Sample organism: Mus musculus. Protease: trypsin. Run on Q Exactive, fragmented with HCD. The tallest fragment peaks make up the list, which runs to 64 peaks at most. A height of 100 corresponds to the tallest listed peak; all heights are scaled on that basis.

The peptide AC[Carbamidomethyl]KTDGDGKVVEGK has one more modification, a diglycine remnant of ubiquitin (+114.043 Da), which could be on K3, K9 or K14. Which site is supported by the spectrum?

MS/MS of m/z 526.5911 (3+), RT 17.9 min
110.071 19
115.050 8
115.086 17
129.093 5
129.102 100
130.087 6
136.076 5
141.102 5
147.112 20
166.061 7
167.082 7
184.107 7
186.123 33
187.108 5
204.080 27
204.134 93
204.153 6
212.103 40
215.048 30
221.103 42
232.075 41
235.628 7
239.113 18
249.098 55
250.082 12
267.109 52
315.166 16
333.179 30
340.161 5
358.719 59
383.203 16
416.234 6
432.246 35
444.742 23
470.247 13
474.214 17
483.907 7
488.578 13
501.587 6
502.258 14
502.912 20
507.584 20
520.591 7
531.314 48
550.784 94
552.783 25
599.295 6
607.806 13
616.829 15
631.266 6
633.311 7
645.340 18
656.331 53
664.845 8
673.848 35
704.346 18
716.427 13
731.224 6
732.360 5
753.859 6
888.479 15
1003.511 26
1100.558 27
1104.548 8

The site that agrees with y(7)^2 at 358.719, y(11)^2 at 552.783 and y(10) at 1003.511 is K3 and not K9. The ions y(2) at 204.134, y(7)^2 at 358.719 and y(5) at 531.314 fit K3 and not K14. With the modification at K3, the peptide reads AC[Carbamidomethyl]K[GG]TDGDGKVVEGK.

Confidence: very strong, 99%
What each peak is:
129.10: y(1)-H2O
204.13: y(2)
358.72: y(7)^2
531.31: y(5)
232.08: b(2)
432.25: y(4)
673.85: y(12)^2
186.12: y(2)-H2O
333.18: y(3)
204.08: a(2)
1003.51: y(10)
552.78: y(11)^2
444.74: y(9)^2
502.91: y(13)^3
147.11: y(1)
474.21: b(3)
315.17: y(3)-H2O
888.48: y(9)
502.26: y(10)^2
716.43: y(7)
1104.55: y(11)
664.85: y(12)-H2O^2
520.59: parent-H2O^3
130.09: y(1)-NH3
753.86: y(13)^2
416.23: y(8)^2
187.11: y(2)-NH3